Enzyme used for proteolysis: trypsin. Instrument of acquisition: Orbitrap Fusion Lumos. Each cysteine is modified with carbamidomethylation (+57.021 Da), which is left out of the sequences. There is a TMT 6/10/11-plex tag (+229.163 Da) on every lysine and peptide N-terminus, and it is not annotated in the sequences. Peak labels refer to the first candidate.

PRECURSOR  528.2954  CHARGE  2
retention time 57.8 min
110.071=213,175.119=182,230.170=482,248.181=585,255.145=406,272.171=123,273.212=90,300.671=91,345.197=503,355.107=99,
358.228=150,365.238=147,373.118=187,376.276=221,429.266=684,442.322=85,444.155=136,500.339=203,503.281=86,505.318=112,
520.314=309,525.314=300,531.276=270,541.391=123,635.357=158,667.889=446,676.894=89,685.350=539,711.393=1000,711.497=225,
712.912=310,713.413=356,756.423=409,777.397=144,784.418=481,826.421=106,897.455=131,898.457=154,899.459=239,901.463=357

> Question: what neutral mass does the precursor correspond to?
Take the m/z, subtract 1.00728, multiply what remains by 2, and you get 1054.576 Da.

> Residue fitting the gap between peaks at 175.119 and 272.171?
The gap comes to 97.052. The residue that fits is proline (P), residue mass 97.053.

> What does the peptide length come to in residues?
Residues: 7.

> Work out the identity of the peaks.
175.119 (y1), 230.170 (tag ion), 255.145 (y2-NH3), 272.171 (y2), 345.197 (b1), 503.281 (a2), 525.314 (y5), 531.276 (b2), 685.350 (b4), 711.393 (y6), 756.423 (a5), 784.418 (b5)

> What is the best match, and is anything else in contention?
DWPGVPR (confidence 99%)

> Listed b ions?
b1, b2, b4 and b5.

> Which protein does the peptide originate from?
SMB domain-containing protein (VTN, A0ABI8A335), residues 329 to 335.

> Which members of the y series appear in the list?
y1, y2, y5 and y6.

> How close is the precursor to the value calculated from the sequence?
0.0 ppm, based on a calculated m/z of 528.2954.